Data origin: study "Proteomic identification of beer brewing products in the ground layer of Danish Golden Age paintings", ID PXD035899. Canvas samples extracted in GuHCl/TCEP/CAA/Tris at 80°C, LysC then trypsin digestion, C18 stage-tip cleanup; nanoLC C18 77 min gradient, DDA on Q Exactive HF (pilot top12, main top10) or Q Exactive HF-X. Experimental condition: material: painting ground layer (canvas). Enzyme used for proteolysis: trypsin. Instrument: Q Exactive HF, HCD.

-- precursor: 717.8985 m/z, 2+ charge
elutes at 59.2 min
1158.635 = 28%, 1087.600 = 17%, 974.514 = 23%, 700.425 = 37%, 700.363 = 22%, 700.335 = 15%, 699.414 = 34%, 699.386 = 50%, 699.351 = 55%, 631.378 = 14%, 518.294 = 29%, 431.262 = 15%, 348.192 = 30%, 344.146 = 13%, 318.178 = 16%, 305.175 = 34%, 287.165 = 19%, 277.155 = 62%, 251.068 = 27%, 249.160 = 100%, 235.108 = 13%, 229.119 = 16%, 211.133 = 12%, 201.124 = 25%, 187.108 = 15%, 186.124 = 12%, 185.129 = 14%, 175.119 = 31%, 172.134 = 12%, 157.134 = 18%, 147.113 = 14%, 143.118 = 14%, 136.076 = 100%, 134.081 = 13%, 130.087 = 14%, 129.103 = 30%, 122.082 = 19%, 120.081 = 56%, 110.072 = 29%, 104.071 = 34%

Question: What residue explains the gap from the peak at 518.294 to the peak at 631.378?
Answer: Gap 113.084: leucine or isoleucine (L/I), residue mass 113.084.

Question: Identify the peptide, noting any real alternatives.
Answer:
#1 LYALDDLLSLGNK	firm

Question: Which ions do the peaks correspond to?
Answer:
147.113 y1
318.178 y3
431.262 y4
518.294 y5
631.378 y6
974.514 y9
1087.600 y10
1158.635 y11
277.155 b2
348.192 b3
129.103 y1-H2O
130.087 y1-NH3
249.160 a2
157.134 int. AL-CO
185.129 int. AL
201.124 int. LS
229.119 int. LD
235.108 int. YA
344.146 int. LDD
136.076 Imm-Y

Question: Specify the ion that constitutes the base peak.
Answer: The peak at m/z 136.076 is Imm-Y: the immonium ion of tyrosine.

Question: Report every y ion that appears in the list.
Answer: y1, y3, y4, y5, y6, y9, y10 and y11.

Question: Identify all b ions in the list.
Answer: b2 and b3.

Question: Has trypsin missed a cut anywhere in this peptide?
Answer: Missed cleavages: none.